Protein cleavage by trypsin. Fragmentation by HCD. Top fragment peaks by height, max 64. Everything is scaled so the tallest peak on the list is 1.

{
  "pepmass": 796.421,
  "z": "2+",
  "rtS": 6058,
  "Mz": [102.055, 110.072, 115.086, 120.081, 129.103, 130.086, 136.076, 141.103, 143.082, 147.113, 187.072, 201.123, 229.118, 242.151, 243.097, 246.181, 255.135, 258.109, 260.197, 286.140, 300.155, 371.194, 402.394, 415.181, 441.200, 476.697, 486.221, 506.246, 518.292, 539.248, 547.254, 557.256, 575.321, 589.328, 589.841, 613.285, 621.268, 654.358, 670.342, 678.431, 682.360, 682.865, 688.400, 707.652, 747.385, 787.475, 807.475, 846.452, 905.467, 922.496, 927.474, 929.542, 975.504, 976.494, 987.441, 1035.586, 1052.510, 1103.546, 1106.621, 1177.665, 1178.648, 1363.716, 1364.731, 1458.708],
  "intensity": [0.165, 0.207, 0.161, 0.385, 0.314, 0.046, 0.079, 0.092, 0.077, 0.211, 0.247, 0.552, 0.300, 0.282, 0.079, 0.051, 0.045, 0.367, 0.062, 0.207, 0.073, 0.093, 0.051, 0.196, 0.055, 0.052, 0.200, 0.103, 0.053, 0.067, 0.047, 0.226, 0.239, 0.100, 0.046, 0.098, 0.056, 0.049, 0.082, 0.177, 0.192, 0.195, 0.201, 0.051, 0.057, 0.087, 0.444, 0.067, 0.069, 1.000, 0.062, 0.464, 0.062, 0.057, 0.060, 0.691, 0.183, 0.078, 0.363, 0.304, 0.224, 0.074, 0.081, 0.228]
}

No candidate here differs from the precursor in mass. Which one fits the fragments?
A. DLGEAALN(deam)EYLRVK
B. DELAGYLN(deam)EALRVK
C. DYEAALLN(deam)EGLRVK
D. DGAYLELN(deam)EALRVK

Option A, DLGEAALN(deam)EYLRVK. Matches (b and y ions) = 18 for A, 4 for B, 3 for C and 2 for D.

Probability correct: 99%
Annotated peaks: 922.496 y7, 1035.586 y8, 201.123 a2, 807.475 y6, 258.109 internal-GEA, 1106.621 y9, 129.103 y1-H2O, 1177.665 y10, 229.118 b2, 187.072 internal-GE, 557.256 b6, 147.113 y1, 286.140 b3, 486.221 b5, 415.181 b4, 682.865 y12(2+) M+1, 682.360 y12(2+), 678.431 y5, 102.055 imm. E, 115.086 internal-AA-CO, 589.328 y10(2+), 371.194 internal-LGEA, 670.342 b7, 136.076 imm. Y, 143.082 internal-AA, 1363.716 y12, 300.155 internal-LGE, 905.467 y7-NH3, 539.248 b6-H2O, 518.292 y8(2+), 246.181 y2, 130.086 y1-NH3